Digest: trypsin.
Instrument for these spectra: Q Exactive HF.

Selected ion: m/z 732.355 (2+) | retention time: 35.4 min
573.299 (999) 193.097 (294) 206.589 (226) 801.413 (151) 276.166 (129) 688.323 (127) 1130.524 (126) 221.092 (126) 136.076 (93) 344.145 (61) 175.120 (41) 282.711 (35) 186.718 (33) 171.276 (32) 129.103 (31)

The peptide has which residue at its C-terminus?
Arginine, i.e. R.

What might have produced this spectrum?
1. GYIDDVIDPAETR, confident

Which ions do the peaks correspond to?
136.076 = immonium Y, 175.120 = y1, 193.097 = a2, 221.092 = b2, 276.166 = y2, 344.145 = internal-IDD, 573.299 = y5, 688.323 = y6, 801.413 = y7, 1130.524 = y10

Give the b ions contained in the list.
b2.

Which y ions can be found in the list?
y1, y2, y5, y6, y7 and y10.

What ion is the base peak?
mz=573.299; ion=y5; description=the last 5 residues (PAETR), charge 1+